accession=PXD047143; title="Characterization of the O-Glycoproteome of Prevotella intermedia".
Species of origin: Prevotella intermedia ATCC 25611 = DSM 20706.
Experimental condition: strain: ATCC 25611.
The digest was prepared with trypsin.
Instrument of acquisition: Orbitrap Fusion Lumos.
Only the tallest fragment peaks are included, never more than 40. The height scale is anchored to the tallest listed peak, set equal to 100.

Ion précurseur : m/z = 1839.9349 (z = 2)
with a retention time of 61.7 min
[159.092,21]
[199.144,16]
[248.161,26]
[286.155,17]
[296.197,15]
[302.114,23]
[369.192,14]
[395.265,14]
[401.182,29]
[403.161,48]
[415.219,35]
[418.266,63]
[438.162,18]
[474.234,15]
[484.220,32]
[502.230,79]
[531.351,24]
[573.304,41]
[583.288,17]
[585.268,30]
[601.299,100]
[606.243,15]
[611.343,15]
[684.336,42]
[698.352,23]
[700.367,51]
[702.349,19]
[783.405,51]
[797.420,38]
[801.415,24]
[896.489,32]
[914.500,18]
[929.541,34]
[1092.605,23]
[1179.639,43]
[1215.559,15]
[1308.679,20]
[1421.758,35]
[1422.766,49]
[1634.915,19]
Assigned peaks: {"imm(W)": 159.092, "b2+": 199.144, "y2+": 248.161, "internal WV": 286.155, "internal DW": 302.114, "internal DWV": 401.182, "internal TDW": 403.161, "b4+": 415.219, "y4+": 418.266, "internal VTDW": 502.230, "y5+": 531.351, "a5+": 573.304, "b5-H2O+": 583.288, "b5+": 601.299, "internal PETYD": 606.243, "b6+": 700.367, "b7-H2O+": 783.405, "b7+": 801.415, "b8-H2O+": 896.489, "b8+": 914.500, "y9+": 929.541, "y10+": 1092.605, "y11+": 1179.639, "y12+": 1308.679, "y13+": 1421.758, "y13+ M+1": 1422.766}
Suggested sequence: VVTDWVTIQPNDAPETYDLVLESYGNNLIAVTK at M+1
Est. probability: 90%
Elemental formula: C166H257N39O55
Theoretical neutral mass: 3676.8512 Da
Share of listed intensity explained: 75%
Backbone bonds with an ion: 14 of 32
Observed mass: 3677.855 Da (M+1 peak)
Residues the ladder does not order: T3-D4, Q9-V20, G25-L28, A30-V31, T32-K33